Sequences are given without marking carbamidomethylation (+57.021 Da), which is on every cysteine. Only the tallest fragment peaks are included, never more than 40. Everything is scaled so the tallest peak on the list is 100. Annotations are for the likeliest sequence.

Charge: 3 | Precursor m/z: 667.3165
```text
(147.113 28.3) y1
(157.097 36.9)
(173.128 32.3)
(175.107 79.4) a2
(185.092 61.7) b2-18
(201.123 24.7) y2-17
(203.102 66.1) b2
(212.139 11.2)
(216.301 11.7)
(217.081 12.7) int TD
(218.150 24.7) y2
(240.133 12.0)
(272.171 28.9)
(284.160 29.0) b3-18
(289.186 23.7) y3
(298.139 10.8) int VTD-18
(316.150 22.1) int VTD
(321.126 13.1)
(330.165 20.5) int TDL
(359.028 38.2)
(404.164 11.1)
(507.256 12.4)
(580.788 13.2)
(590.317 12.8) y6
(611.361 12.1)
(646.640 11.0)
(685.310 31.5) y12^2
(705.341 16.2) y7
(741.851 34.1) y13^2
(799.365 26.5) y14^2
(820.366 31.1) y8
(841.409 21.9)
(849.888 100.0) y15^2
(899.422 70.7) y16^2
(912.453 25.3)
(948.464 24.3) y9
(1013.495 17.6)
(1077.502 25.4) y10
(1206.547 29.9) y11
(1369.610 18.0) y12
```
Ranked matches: {"TTVTDLYEEKDDATEAAK": 0.99}
Mods: none
Calculated monoisotopic mass: 1998.9270 Da
Share of listed intensity explained: 73%
Bonds covered: 14 of 17
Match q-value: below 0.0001
Stretches of unproven order: A13-E15

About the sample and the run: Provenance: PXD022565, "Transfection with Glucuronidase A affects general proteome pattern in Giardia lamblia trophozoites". Sample organism: Giardia duodenalis assemblage B. Proteins were subjected to digestion with trypsin. MS2 spectra: HCD, acquired on Q Exactive HF.